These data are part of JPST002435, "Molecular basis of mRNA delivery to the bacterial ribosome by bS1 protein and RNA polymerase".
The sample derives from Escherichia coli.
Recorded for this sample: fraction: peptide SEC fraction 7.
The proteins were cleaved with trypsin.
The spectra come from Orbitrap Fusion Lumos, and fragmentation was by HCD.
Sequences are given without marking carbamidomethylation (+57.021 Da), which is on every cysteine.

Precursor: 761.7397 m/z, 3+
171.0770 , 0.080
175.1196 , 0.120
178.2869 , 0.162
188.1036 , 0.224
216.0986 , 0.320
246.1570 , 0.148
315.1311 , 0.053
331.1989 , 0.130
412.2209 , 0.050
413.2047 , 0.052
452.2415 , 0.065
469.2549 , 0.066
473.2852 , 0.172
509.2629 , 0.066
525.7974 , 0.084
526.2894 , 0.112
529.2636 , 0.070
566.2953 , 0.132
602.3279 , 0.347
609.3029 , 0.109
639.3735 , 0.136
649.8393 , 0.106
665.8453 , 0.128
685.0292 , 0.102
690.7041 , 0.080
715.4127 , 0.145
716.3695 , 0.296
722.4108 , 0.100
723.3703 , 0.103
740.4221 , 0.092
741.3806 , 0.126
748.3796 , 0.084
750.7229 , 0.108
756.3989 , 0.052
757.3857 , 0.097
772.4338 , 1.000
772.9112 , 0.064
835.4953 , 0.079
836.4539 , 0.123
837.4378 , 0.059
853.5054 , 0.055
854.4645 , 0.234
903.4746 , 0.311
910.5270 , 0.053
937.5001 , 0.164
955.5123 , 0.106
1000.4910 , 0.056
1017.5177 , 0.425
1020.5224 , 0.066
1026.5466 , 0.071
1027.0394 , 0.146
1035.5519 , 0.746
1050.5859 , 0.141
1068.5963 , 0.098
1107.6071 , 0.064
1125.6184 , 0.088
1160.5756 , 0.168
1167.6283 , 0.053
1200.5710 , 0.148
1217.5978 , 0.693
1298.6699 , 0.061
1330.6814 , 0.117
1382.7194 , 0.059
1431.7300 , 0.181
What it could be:
1. [Gln->pyro-Glu]-QLQNVAAQDVSAFSQIVAVSPK [tentative, 60%]
2. SEMIYGIHAVQALLERAPER [doubtful, 10%]
3. something unlisted [doubtful, 30%]
Another sequence also explains some of the peaks.
Ion assignments, taking the likeliest candidate:
331.1989  y3
566.2953  b5
910.5270  y9-H2O